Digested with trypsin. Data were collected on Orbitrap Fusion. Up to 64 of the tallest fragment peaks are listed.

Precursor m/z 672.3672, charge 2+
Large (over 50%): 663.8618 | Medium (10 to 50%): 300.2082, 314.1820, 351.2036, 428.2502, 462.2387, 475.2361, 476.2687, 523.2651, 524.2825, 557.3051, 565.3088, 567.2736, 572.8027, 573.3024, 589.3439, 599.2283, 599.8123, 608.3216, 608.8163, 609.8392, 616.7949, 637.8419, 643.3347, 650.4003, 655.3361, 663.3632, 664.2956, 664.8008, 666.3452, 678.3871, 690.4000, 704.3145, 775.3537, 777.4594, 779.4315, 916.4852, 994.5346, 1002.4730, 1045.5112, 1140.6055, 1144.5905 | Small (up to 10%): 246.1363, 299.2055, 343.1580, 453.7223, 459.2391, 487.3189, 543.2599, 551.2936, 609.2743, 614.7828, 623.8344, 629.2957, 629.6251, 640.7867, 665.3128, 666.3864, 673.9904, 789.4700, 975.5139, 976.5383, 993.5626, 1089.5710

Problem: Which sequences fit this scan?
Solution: KAVEHIVSEFGK
ID confidence: very strong

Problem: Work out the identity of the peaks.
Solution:
b3 299.2055
y3 351.2036
b4 428.2502
y4-H2O 462.2387
y9++ 523.2651
b5 565.3088
y5 567.2736
y10++ 572.8027
y11-NH3++ 599.8123
y11++ 608.3216
a6 650.4003
precursor-H2O++ 663.3632
precursor-NH3++ 663.8618
y6 666.3452
b6 678.3871
b7 777.4594
y7 779.4315
y8 916.4852
b9-H2O 975.5139
y9 1045.5112
b10 1140.6055
y10 1144.5905

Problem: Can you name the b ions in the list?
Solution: b3, b4, b5, b6, b7 and b10.

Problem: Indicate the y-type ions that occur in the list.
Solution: y3, y5, y6, y7, y8, y9, y10 and y11.